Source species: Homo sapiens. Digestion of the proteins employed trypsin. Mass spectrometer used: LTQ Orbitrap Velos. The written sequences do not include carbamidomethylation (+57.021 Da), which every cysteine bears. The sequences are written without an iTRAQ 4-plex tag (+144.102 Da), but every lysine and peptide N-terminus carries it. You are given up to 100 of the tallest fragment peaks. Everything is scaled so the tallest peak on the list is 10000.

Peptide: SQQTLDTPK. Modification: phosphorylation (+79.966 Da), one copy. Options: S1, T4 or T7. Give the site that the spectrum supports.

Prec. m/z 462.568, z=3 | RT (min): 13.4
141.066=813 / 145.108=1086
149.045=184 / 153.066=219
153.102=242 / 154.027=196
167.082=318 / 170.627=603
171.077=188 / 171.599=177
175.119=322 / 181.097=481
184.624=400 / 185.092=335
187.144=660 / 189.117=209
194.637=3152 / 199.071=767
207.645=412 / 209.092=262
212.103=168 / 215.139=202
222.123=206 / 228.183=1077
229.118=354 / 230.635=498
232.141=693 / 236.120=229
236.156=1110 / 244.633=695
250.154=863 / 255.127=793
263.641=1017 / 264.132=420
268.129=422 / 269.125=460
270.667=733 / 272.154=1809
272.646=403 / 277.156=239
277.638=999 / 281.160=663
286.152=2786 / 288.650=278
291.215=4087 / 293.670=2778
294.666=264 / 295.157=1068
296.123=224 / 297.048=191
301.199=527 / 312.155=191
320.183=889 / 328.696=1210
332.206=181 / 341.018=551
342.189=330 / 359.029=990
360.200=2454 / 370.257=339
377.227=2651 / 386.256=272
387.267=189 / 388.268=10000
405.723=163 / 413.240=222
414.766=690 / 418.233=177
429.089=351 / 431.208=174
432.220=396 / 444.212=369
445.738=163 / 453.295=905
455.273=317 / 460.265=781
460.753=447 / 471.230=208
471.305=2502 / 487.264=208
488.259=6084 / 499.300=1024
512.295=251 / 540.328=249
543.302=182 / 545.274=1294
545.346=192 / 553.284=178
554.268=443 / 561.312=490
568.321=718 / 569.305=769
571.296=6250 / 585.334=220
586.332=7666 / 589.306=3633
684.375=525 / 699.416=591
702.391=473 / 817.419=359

It is on T7, making the peptide SQQTLDT(ph)PK. T7, not T4, is consistent with b4 at 589.306, b5 at 702.391 and b6 at 817.419. The evidence from b2 at 360.200, b3 at 488.259 and b4 at 589.306 fits T7 and not S1.

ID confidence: 0.99
What each peak is:
  388.268 y2
  586.332 y4-H3PO4
  571.296 b4-H2O
  488.259 b3
  291.215 y1
  589.306 b4
  194.637 y2^2
  293.670 y4-H3PO4^2
  471.305 y3-H3PO4
  360.200 b2
  236.156 y3-H3PO4^2
  145.108 tag ion
  460.265 a3
  232.141 b1
  187.144 int TL-CO
  699.416 y5-H3PO4
  684.375 b5-H2O
  561.312 a4
  702.391 b5
  817.419 b6
  229.118 int LD
  370.257 y2-H2O
  342.189 b2-H2O
  471.230 b3-NH3
  215.139 int TL
  297.048 int DT(ph)
  332.206 a2